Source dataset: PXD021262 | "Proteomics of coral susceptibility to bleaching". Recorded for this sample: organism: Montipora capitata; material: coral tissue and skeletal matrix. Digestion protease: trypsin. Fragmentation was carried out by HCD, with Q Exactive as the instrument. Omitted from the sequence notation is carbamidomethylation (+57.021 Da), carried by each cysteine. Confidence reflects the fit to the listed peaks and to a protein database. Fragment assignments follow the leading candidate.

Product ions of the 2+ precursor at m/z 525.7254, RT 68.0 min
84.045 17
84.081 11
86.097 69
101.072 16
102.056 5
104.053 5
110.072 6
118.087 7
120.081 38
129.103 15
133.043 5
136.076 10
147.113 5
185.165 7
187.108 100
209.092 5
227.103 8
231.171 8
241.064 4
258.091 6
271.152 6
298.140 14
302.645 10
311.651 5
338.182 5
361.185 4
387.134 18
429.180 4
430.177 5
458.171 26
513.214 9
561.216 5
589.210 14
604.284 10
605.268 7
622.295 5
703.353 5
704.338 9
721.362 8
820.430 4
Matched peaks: {"y2 +PA": 187.11, "b2 +CP": 258.09, "b3 +E": 387.13, "b4 +A": 458.17, "b5 +M": 589.21, "y3-17": 298.14, "a1": 133.04, "a4": 430.18, "a5": 561.22, "internal PE-18": 209.09, "internal PE": 227.10, "internal PEAM": 429.18, "E-18 immonium": 84.05, "Q immonium": 101.07, "E immonium": 102.06, "M immonium": 104.05, "F immonium": 120.08}
Peptide: CPEAMFQPA [0.99]
Modifications: only the fixed ones; Molecular formula: C45H67N11O14S2; Theoretical neutral mass: 1049.4310 Da; Mass error: +5.0 ppm; Matched intensity: 56%; Precursor neutral mass: 1049.436 Da